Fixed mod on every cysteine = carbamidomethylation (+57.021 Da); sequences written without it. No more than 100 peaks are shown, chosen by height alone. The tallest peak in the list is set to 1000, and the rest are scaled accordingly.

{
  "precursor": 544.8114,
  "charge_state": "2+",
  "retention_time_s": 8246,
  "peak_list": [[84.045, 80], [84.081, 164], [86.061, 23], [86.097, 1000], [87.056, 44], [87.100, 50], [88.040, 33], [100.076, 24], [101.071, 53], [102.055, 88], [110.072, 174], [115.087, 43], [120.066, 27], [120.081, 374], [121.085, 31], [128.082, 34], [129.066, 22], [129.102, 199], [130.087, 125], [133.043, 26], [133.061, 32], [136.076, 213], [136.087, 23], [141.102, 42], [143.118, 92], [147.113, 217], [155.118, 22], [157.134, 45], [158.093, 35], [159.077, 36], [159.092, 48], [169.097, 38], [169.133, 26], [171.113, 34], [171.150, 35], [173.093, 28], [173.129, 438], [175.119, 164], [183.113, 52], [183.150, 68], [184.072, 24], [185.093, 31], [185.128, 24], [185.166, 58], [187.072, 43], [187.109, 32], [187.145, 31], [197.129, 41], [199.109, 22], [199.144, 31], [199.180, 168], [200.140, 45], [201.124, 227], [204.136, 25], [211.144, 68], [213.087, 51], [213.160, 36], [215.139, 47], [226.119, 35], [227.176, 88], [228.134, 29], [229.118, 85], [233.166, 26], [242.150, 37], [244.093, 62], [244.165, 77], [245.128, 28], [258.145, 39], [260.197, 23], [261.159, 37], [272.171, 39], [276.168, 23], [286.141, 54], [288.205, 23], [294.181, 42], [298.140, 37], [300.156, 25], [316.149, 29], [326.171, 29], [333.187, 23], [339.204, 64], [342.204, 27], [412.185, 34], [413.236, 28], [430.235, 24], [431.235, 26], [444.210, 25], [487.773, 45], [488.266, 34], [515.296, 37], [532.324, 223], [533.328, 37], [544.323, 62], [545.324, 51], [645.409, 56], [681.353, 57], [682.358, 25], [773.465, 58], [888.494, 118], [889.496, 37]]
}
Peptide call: SLDQLPFLR
Match probability: 99%
Could also be: none found
Elemental formula: C50H81N13O14 | Theoretical neutral mass: 1087.6026 Da | Matched intensity: 51% | Bond coverage: 6 of 8 | Residues whose order the peaks leave open: S1-L2, P6-F7
Assigned peaks:
175.119 → y1
288.205 → y2
532.324 → y4
645.409 → y5
773.465 → y6
888.494 → y7
201.124 → b2
316.149 → b3
444.210 → b4
158.093 → y1-NH3
515.296 → y4-NH3
183.113 → b2-H2O
298.140 → b3-H2O
173.129 → a2
183.150 → internal LP-CO
211.144 → internal LP
229.118 → internal LD
233.166 → internal FL-CO
242.150 → internal QL
244.093 → internal DQ
245.128 → internal PF
261.159 → internal FL
339.204 → internal QLP
84.045 → immonium Q-NH3
86.097 → immonium L/I
88.040 → immonium D
101.071 → immonium Q
120.081 → immonium F
87.100 → immonium L/I iso1
121.085 → immonium F iso1
533.328 → y4 iso1
889.496 → y7 iso1

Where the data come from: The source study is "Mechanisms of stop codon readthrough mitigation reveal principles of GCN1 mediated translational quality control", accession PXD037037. The study's record names Caenorhabditis elegans and Homo sapiens. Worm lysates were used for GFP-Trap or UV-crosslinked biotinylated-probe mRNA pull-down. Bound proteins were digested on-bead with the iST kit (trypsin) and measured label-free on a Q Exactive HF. The proteins underwent trypsin digestion. MS2 spectra: HCD, acquired on Q Exactive HF.